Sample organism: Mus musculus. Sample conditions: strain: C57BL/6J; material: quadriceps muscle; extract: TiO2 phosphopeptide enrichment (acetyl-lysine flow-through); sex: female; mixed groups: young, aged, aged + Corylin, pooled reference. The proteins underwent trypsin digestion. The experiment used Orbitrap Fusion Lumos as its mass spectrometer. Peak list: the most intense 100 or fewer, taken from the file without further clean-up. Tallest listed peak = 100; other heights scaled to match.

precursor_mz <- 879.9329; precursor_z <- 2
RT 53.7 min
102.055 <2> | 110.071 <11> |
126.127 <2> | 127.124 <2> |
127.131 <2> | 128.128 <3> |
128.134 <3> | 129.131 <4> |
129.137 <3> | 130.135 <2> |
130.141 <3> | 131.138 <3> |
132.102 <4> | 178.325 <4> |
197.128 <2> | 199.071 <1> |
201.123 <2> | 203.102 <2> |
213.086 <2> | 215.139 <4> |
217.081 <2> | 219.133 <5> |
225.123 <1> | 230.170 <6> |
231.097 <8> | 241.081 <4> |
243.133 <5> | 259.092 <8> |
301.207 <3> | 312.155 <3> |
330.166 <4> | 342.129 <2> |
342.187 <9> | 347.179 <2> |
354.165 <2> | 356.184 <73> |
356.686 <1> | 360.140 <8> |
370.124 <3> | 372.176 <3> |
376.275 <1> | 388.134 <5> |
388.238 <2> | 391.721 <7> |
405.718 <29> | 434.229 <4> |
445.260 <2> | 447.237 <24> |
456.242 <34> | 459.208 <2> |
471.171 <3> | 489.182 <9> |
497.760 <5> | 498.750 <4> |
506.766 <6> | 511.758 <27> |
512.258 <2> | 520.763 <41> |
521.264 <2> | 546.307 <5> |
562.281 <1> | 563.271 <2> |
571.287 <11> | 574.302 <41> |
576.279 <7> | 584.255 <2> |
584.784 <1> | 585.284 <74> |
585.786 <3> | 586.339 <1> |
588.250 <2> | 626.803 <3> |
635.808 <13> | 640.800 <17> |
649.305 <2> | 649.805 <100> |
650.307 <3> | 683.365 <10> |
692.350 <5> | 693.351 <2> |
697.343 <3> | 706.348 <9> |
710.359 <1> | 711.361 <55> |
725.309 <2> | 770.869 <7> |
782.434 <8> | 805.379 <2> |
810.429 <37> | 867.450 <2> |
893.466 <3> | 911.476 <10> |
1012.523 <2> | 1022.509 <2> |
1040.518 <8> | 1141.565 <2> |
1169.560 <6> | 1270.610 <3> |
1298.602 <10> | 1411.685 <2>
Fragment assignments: 132.102 -> y1 | 219.133 -> y2 | 301.207 -> b1 | 388.238 -> b2 | 445.260 -> b3 | 574.302 -> b4 | 711.361 -> b5 | 810.429 -> b6 | 911.476 -> b7 | 456.242 -> b7 2+ | 1040.518 -> b8 | 520.763 -> b8 2+ | 1169.560 -> b9 | 585.284 -> b9 2+ | 1298.602 -> b10 | 649.805 -> b10 2+ | 1411.685 -> b11 | 706.348 -> b11 2+ | 770.869 -> b12 2+ | 201.123 -> y2-H2O | 330.166 -> y3-H2O | 893.466 -> b7-H2O | 447.237 -> b7-H2O 2+ | 1022.509 -> b8-H2O | 511.758 -> b8-H2O 2+ | 576.279 -> b9-H2O 2+ | 640.800 -> b10-H2O 2+ | 697.343 -> b11-H2O 2+ | 805.379 -> b13-H2O 2+ | 546.307 -> a4 | 683.365 -> a5 | 782.434 -> a6 | 1012.523 -> a8 | 1141.565 -> a9 | 1270.610 -> a10 | 199.071 -> internal ES-H2O | 203.102 -> internal TE-CO | 213.086 -> internal TE-H2O | 215.139 -> internal EI-CO | 217.081 -> internal ES | 225.123 -> internal EI-H2O | 231.097 -> internal TE | 241.081 -> internal EE-H2O | 243.133 -> internal EI | 259.092 -> internal EE | 342.129 -> internal TEE-H2O | 354.165 -> internal EEI-H2O | 360.140 -> internal TEE | 370.124 -> internal EEE-H2O | 372.176 -> internal EEI | 388.134 -> internal EEE | 459.208 -> internal VTEE | 489.182 -> internal TEEE | 102.055 -> immonium E | 110.071 -> immonium H | 230.170 -> intact tag | 126.127 -> reporter | 127.124 -> reporter | 127.131 -> reporter | 128.128 -> reporter | 128.134 -> reporter | 129.131 -> reporter | 129.137 -> reporter | 130.135 -> reporter | 130.141 -> reporter | 131.138 -> reporter | 512.258 -> b8-H2O 2+ 13C | 521.264 -> b8 2+ 13C | 585.786 -> b9 2+ 13C | 650.307 -> b10 2+ 13C
Candidate: [+229.1629]-ASGEHVTEEEIESL [secure, 99%]
Modifications: a TMT 6/10/11-plex tag on the N-terminus
Chemical formula: C71[13C]4H120N17[15N]O30
Calculated monoisotopic mass: 1757.8522 Da
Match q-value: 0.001
Organism: Mus musculus
Measured neutral mass: 1757.851 Da
Peptide ends: one end was not made by the enzyme
Residues the ladder does not order: none